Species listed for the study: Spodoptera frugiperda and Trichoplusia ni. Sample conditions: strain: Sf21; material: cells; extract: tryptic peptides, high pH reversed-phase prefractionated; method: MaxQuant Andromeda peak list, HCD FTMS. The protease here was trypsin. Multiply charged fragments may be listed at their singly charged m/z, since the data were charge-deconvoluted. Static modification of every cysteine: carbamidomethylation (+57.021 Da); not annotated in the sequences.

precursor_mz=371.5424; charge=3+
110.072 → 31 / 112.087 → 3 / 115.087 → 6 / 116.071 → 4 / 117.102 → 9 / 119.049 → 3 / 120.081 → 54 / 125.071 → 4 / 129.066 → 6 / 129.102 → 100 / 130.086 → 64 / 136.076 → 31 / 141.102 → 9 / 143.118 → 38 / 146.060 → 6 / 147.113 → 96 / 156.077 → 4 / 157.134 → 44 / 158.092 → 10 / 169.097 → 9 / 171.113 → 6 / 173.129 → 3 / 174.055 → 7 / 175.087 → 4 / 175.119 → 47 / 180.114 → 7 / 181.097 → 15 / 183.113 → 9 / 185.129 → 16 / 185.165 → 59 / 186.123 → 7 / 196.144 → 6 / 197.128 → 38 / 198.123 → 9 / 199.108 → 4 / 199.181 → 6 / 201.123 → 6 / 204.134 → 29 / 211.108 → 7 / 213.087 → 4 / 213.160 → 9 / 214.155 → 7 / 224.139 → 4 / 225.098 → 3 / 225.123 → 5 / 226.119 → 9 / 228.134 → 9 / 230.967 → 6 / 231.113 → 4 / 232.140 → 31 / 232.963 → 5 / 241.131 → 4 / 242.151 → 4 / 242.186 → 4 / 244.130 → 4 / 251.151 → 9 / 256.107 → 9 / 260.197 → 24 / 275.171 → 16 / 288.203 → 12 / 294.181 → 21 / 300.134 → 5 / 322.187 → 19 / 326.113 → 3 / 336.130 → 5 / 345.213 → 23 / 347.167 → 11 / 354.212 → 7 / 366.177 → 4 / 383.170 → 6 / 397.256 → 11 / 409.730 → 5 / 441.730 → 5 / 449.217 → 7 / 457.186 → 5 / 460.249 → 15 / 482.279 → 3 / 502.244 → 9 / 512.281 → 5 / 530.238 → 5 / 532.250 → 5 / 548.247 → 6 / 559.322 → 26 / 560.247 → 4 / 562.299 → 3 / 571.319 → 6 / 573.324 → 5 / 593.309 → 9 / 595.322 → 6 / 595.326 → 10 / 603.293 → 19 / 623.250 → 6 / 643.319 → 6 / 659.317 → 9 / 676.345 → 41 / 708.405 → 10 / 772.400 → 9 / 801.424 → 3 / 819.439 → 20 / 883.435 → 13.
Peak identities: 147.113 (y1+ +K) | 260.197 (y2+ +L) | 397.256 (y3+ +H) | 512.281 (y4+ +D) | 659.317 (y5+ +M(ox)) | 772.400 (y6+ +L) | 213.160 (b2+ +LV) | 129.102 (y1-H2O+) | 130.086 (y1-NH3+) | 242.186 (y2-H2O+) | 595.322 (y5-CH4SO+) | 708.405 (y6-CH4SO+) | 883.435 (y7-NH3+) | 441.730 (y7-H2O++) | 185.165 (a2+) | 366.177 (int DHL) | 110.072 (imm H)
Peptide: LVQLM(ox)DHLK
Confidence in the match: very high
Molecular formula: C49H85N13O14S; Precursor mass error: -0.5 ppm; Backbone bonds with an ion: 7 of 8; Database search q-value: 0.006; Measured neutral mass: 1111.605 Da